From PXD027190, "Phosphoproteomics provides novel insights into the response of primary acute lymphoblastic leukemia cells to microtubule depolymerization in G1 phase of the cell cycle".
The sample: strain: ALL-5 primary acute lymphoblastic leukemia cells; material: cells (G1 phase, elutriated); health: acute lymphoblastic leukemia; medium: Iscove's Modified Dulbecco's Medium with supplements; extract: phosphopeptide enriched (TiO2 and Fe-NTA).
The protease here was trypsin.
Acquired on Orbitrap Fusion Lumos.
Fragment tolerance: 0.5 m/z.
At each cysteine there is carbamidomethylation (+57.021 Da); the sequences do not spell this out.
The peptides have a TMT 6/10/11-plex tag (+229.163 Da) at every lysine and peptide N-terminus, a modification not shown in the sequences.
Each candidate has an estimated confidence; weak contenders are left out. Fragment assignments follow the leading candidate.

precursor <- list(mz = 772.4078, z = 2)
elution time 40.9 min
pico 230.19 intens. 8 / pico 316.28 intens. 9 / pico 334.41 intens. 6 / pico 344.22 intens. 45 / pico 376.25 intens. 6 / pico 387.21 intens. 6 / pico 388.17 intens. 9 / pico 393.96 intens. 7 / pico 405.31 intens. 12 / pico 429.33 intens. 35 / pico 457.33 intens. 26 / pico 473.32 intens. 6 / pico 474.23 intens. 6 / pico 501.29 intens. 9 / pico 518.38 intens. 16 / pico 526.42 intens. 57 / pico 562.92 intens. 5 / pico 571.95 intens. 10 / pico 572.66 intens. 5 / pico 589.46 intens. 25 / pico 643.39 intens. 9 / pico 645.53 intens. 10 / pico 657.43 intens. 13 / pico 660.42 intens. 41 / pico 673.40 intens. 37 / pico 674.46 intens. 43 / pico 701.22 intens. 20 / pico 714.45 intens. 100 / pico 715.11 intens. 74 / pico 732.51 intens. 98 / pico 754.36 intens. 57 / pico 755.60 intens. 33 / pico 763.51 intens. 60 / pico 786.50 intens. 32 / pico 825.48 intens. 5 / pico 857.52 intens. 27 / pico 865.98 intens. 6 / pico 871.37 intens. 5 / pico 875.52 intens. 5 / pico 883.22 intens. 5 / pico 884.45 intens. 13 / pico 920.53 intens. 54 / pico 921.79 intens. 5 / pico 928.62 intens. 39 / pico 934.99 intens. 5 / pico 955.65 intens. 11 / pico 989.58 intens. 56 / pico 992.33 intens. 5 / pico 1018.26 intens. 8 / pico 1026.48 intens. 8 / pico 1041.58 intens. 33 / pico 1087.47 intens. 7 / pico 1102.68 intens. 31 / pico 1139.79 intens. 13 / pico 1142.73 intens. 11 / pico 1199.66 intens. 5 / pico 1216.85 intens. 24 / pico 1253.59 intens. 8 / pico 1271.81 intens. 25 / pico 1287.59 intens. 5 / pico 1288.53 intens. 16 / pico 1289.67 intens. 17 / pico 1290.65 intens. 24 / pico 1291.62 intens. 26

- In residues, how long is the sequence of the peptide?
  The peptide has 11 residues.

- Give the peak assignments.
  405.31 y3+; 518.38 y4+; 589.46 y5+; 660.42 y6+; 920.53 y8+; 1087.47 y9+; 344.22 b1+; 457.33 b2+; 884.45 b5+; 955.65 b6+; 1026.48 b7+; 388.17 y3-NH3+; 501.29 y4-NH3+; 643.39 y6-NH3+; 989.58 y9-H3PO4+; 1102.68 y10-H3PO4+; 526.42 b3-H3PO4+; 673.40 b4-H3PO4+; 754.36 b4-NH3+; 786.50 b5-H3PO4+; 857.52 b6-H3PO4+; 928.62 b7-H3PO4+; 1041.58 b8-H3PO4+; 1142.73 b9-H3PO4+; 1271.81 b10-H3PO4+; 316.28 a1+; 429.33 a2+; 763.51 precursor-H2O++

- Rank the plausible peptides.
  1) NLS[+79.9663]FIAALTER: 0.99

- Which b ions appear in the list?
  b1, b2, b5, b6 and b7.

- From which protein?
  Protein phosphatase 1 regulatory subunit 3E (PPP1R3E, Q9H7J1), residues 14 to 24.